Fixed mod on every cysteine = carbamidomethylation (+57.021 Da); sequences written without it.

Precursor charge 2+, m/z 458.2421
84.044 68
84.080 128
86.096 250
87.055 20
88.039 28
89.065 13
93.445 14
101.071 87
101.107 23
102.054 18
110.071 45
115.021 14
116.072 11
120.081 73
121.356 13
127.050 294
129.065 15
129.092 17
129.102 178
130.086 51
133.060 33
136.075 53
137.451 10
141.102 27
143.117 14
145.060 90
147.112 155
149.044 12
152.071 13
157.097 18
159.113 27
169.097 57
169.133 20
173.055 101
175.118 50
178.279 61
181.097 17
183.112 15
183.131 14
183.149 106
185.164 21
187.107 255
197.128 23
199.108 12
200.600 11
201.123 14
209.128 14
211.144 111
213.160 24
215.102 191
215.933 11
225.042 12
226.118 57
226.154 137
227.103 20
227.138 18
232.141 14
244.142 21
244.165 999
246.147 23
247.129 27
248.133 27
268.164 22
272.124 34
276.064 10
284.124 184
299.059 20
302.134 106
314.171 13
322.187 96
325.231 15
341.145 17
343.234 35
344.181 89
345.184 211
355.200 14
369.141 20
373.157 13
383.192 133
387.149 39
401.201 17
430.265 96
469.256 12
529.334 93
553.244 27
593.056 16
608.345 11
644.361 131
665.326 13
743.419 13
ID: GDVDVSVPK
How sure: secure
Monoisotopic mass: 914.4709 Da; Error: -1.4 ppm; Explained intensity: 46%; Bond coverage: 7 of 8; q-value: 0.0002; Source protein: Neuroblast differentiation-associated protein AHNAK (AHNAK, Q09666); Protein's organism: Homo sapiens; Residues whose order the peaks leave open: G1-D2
Assignments: {"244.165": "y2", "284.124": "internal-DVS-H2O", "129.102": "y1-H2O", "147.112": "y1", "226.154": "y2-H2O", "644.361": "y6", "84.080": "imm. K-NH3", "302.134": "internal-DVS", "173.055": "b2", "430.265": "y4", "529.334": "y5", "145.060": "a2", "130.086": "y1-NH3", "387.149": "b4", "343.234": "y3", "272.124": "b3", "88.039": "imm. D", "101.107": "imm. K", "369.141": "b4-H2O", "227.138": "y2-NH3", "401.201": "internal-VDVS", "314.171": "y6-NH3^2"}

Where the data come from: The sample was taken from Homo sapiens. Experimental condition: material: conditioned medium; strain: follower subpopulation. Proteolysis: trypsin. Fragmentation by HCD; spectra measured on Thermo Orbitrap Fusion Lumos Tribrid.